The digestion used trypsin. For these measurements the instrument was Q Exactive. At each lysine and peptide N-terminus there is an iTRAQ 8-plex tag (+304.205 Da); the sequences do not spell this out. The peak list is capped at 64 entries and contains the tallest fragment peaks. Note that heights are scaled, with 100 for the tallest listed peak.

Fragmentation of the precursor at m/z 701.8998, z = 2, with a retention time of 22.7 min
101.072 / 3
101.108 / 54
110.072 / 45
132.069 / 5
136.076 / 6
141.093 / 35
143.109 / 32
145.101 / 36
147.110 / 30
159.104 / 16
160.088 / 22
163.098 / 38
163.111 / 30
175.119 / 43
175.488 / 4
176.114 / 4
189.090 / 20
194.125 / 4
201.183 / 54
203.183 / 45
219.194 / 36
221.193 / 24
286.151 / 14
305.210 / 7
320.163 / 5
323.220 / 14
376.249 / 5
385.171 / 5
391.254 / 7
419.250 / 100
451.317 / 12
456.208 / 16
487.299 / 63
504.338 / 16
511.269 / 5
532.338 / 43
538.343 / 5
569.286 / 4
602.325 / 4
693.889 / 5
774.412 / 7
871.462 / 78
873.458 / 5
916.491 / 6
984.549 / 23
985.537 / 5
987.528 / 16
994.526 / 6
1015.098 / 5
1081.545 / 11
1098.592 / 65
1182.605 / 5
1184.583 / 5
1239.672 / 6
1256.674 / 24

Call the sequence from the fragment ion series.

The precursor m/z of 701.8998 at charge 2+ translates to a neutral mass of 1401.785 Da.

y series, read from the C-terminus, starting from water plus a proton (19.018):
y1 175.119: +156.101 = R
y(n) 487.299: +312.180 = an open gap
y(n) 602.325: +115.026 = D
y(n) 774.412: +172.087 = a mass that would fit A + T
y(n) 871.462: +97.050 = P
y(n) 984.549: +113.087 = L/I
The whole peptide (MH+) lies 418.24 above the last y ion, matching N with the terminal +304.21

b series from the N-terminal end, starting value H+ (1.007):
b1 419.250: +418.243 = N with the terminal +304.21
b2 532.338: +113.088 = L/I
b(n) 916.491: +384.153 = an open gap
b(n) 987.528: +71.037 = A
The whole peptide (MH+ - H2O) lies 397.25 above the last b ion, matching an open gap

Joining the ladders at b 987.528 and y 175.119: 241.15 = a mass that would fit L/I + Q

Combined: NLP[gap 172.087]DA[gap 241.15]R. These steps give only the mass of each gap. Any L could be I.

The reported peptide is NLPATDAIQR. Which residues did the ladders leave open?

172.087 Da is AT, whose residues add up to 172.085.
241.15 Da is IQ, whose residues add up to 241.143.
Whole peptide: calculated 1401.788 Da, measured 1401.785.

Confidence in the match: 99%
Assignments: 175.12: y1; 487.30: y4; 602.33: y5; 774.41: y7; 871.46: y8; 984.55: y9; 419.25: b1; 532.34: b2; 916.49: b6; 987.53: b7; 286.15: y2-NH3; 391.25: a1; 504.34: a2; 385.17: int(PATD); 456.21: int(PATDA); 101.07: imm. Q; 305.21: whole tag